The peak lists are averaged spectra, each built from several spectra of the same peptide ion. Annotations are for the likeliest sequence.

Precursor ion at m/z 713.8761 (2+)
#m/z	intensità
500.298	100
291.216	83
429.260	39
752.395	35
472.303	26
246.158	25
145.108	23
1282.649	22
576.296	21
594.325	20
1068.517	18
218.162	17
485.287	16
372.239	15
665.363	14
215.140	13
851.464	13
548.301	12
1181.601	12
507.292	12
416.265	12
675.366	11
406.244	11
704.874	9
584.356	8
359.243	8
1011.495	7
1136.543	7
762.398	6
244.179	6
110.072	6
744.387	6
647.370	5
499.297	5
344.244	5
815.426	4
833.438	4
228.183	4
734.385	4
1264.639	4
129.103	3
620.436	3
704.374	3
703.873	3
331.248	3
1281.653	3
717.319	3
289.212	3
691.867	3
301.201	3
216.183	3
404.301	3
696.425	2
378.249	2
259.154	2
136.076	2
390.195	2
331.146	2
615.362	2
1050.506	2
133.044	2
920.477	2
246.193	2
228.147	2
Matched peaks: 291.216 = y1; 406.244 = y2; 507.292 = y3; 594.325 = y4; 665.363 = y5; 752.395 = y6; 851.464 = y7; 1011.495 = y8; 1068.517 = y9; 1181.601 = y10; 246.158 = b1; 359.243 = b2; 416.265 = b3; 576.296 = b4; 675.366 = b5; 762.398 = b6; 833.438 = b7; 1136.543 = b10; 734.385 = y6-H2O; 1050.506 = y9-H2O; 744.387 = b6-H2O; 815.426 = b7-H2O; 218.162 = a1; 331.248 = a2; 548.301 = a4; 647.370 = a5; 704.874 = precursor-H2O 2+; 331.146 = LGC[+57.0215] internal; 133.044 = imm(C(cam)); 145.108 = whole tag
Peptide: [+144.1021]-TLGC[+57.0215]VSASTDK[+144.1021]
Est. probability: 99%
Formula: C53[13C]6H103N15[15N]2O21S
Theoretical neutral mass: 1425.7377 Da
Matched intensity: 56%
Cleavages seen: 10 of 10
Order taken from the database: none

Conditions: The analysed material came from Plasmodium falciparum. The fragments were produced by HCD.